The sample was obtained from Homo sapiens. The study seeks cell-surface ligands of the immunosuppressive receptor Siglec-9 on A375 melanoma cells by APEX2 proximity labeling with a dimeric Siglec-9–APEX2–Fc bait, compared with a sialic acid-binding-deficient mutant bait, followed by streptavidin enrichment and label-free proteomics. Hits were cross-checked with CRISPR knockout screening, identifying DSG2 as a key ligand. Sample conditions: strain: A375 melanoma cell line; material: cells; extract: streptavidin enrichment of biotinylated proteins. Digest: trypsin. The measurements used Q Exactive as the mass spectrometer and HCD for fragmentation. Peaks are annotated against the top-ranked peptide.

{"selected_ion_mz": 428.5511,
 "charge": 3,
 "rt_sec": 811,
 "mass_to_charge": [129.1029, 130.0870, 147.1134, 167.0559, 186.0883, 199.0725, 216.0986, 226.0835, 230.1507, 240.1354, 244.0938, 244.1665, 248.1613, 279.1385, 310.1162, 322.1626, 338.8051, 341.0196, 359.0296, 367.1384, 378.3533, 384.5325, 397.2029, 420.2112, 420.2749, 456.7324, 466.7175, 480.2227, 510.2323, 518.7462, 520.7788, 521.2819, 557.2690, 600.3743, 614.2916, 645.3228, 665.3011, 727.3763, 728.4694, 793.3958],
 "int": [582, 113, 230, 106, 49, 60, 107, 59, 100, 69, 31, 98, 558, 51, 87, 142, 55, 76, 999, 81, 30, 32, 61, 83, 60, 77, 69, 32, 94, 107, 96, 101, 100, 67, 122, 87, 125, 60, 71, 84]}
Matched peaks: 147.1134 y1+ +K, 248.1613 y2+ +T, 420.2112 y4+ +GD, 614.2916 y6+ +GH, 456.7324 y9++ +GQL, 520.7788 y10++ +K, 244.0938 b2+ +NE, 557.2690 b5+ +KGQ, 279.1385 b5++, 727.3763 b7+ +LG, 518.7462 b10++ +HGD, 129.1029 y1-H2O+, 130.0870 y1-NH3+, 230.1507 y2-H2O+, 226.0835 b2-H2O+, 510.2323 b10-NH3++, 216.0986 a2+, 310.1162 int HGD, 367.1384 int GHGD, 521.2819 y10++ isotope
Match: NEKGQLGHGDTK
Est. probability: 0.99
Lower-ranked matches: none found
Mods: none | Elemental formula: C52H86N18O20 | Mass error: +3.8 ppm | Share of listed intensity explained: 54% | Cleavages seen: 8 of 11 | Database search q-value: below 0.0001 | Precursor neutral mass: 1282.631 Da